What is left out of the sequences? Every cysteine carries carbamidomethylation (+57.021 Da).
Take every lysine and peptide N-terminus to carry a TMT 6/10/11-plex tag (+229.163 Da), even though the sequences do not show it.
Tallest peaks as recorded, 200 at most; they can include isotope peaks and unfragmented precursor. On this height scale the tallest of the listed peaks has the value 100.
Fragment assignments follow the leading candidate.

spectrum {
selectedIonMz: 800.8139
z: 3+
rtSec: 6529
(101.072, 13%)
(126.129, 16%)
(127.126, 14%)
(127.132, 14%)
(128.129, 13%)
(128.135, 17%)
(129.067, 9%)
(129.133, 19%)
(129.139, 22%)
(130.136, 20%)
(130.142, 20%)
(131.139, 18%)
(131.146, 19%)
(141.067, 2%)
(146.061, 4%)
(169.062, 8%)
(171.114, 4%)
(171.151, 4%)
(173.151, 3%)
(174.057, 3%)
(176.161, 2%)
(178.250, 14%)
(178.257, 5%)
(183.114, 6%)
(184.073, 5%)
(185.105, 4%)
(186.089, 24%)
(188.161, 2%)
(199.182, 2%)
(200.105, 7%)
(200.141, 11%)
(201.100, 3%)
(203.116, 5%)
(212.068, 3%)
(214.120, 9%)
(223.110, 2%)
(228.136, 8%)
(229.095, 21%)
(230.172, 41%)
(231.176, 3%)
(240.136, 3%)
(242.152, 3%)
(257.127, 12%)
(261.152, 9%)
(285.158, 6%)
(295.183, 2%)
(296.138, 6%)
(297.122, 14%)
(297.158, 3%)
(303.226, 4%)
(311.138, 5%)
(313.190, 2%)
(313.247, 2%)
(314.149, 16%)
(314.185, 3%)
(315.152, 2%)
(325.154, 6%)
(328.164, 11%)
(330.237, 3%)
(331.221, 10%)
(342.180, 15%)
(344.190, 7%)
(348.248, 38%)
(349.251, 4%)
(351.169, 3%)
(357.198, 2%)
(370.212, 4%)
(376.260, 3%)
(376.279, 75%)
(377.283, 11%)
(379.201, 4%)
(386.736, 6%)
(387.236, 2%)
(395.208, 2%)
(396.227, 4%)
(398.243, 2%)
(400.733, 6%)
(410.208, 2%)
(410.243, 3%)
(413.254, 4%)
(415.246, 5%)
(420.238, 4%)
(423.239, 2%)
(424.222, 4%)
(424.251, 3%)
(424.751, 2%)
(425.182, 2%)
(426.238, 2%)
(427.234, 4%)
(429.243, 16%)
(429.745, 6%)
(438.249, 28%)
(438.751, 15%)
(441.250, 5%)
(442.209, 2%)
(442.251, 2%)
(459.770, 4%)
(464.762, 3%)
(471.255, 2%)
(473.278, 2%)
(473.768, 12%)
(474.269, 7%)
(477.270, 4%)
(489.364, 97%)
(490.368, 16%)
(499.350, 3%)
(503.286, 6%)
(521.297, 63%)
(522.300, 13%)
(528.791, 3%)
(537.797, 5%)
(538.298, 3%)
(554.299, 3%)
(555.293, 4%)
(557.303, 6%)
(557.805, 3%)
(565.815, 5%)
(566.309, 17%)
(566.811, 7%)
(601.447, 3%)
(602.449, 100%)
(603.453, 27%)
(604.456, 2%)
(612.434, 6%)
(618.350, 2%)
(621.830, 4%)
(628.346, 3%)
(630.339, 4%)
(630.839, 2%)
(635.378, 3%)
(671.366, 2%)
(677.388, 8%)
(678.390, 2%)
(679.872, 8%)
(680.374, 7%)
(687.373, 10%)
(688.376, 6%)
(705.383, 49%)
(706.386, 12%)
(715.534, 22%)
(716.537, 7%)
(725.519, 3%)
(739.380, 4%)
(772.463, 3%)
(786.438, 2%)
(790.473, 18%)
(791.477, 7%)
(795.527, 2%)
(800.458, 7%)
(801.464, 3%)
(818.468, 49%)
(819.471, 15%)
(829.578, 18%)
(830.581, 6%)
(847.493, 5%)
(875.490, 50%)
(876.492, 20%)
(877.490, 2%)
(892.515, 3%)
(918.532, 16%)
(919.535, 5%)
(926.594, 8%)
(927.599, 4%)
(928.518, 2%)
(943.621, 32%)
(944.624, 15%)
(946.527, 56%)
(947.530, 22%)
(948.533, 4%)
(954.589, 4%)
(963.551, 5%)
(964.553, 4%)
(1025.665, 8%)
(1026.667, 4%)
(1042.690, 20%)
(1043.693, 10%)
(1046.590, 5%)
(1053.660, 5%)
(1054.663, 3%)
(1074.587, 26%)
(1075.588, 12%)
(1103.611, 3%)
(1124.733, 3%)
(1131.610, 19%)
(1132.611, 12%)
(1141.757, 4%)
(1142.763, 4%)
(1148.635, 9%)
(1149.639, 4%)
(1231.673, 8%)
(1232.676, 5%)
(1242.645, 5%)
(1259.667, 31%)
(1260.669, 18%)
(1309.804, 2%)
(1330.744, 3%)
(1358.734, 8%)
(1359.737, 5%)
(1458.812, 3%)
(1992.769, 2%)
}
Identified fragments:
- 101.07: imm(Q)
- 126.13: tag reporter
- 127.13: tag reporter
- 127.13: tag reporter
- 128.13: tag reporter
- 128.14: tag reporter
- 129.07: GA internal
- 129.13: tag reporter
- 129.14: tag reporter
- 130.14: tag reporter
- 130.14: tag reporter
- 131.14: tag reporter
- 131.15: tag reporter
- 171.11: LG internal
- 186.09: QG internal
- 200.11: AQ internal
- 200.14: QV-CO internal
- 201.10: NN-CO internal
- 214.12: VN internal
- 228.14: QV internal
- 229.10: NN internal
- 230.17: whole tag
- 231.18: whole tag M+1
- 242.15: LGA internal
- 257.13: GAQ internal
- 285.16: GQV internal
- 303.23: a1
- 313.19: VVN internal
- 314.15: QGQ internal
- 315.15: QGQ internal M+1
- 328.16: VNN internal
- 331.22: b1
- 342.18: NNI internal
- 370.21: LGAQ internal
- 376.28: y1
- 377.28: y1 M+1
- 426.24: PSLGA internal
- 427.23: VVNN internal
- 441.25: QVVN internal
- 442.25: QVVN internal M+1
- 489.36: y2
- 490.37: y2 M+1
- 503.29: b2-H2O
- 521.30: b2
- 522.30: b2 M+1
- 554.30: PSLGAQ internal
- 602.45: y3
- 603.45: y3 M+1
- 604.46: y3 M+2
- 618.35: b3
- 677.39: a4
- 678.39: a4 M+1
- 687.37: b4-H2O
- 688.38: b4-H2O M+1
- 705.38: b4
- 706.39: b4 M+1
- 715.53: y4
- 716.54: y4 M+1
- 790.47: a5
- 791.48: a5 M+1
- 818.47: b5
- 819.47: b5 M+1
- 829.58: y5
- 830.58: y5 M+1
- 847.49: a6
- 875.49: b6
- 876.49: b6 M+1
- 877.49: b6 M+2
- 918.53: a7
- 919.54: a7 M+1
- 926.59: y6-NH3
- 927.60: y6-NH3 M+1
- 928.52: b7-H2O
- 943.62: y6
- 944.62: y6 M+1
- 946.53: b7
- 947.53: b7 M+1
- 948.53: b7 M+2
- 1025.67: y7-NH3
- 1026.67: y7-NH3 M+1
- 1042.69: y7
- 1043.69: y7 M+1
- 1046.59: a8
- 1074.59: b8
- 1075.59: b8 M+1
- 1103.61: a9
- 1124.73: y8-NH3
- 1131.61: b9
- 1132.61: b9 M+1
- 1141.76: y8
- 1142.76: y8 M+1
- 1231.67: a10
- 1232.68: a10 M+1
- 1242.65: b10-NH3
- 1259.67: b10
- 1260.67: b10 M+1
- 1309.80: y10-NH3
- 1330.74: a11
- 1358.73: b11
- 1359.74: b11 M+1
Best hit: TW(+3.99)PSLGAQGQVVNNIILK (confidence 90%)
Mods: oxidation to kynurenine on W2 | Formula: C103[13C]8H184N26[15N]2O30 | Calculated mass: 2399.3942 Da | Error: +10.7 ppm | Explained intensity: 75% | Bond coverage: 17 of 17 | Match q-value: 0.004 | Organism: Desulfitobacterium hafniense

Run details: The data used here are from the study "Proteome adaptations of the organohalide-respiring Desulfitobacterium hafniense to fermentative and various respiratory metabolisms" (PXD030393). Sampled organism(s): Desulfitobacterium hafniense DCB-2. The protease used was trypsin. Setup: Orbitrap Fusion Lumos, HCD.